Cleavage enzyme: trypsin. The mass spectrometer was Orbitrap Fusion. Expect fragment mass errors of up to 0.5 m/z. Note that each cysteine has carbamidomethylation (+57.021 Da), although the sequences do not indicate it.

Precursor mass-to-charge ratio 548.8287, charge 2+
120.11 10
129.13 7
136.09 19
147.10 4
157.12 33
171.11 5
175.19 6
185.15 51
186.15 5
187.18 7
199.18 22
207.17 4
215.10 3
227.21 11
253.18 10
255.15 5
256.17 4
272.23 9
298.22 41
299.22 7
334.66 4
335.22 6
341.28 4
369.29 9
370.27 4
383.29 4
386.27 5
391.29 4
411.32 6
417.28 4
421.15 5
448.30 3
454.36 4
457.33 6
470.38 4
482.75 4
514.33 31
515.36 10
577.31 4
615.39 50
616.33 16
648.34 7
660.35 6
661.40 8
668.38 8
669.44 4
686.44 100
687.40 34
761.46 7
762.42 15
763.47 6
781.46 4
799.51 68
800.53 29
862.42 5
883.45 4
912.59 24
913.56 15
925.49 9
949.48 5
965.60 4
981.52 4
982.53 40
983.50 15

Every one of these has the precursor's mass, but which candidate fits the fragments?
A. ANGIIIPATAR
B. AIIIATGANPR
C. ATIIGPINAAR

Answer: B

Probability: 99%
Peak annotations: 157.12 a2 or y1-H2O | 175.19 y1 | 185.15 b2 | 255.15 y2-NH3 | 272.23 y2 | 298.22 b3 | 369.29 y3-NH3 | 383.29 a4 | 386.27 y3 | 411.32 b4 | 454.36 a5 | 457.33 y4 | 514.33 y5 | 515.36 y5 iso1 | 615.39 y6 | 616.33 y6 iso1 | 668.38 y7-H2O | 686.44 y7 | 687.40 y7 iso1 | 781.46 y8-H2O | 799.51 y8 | 800.53 y8 iso1 | 912.59 y9 | 913.56 y9 iso1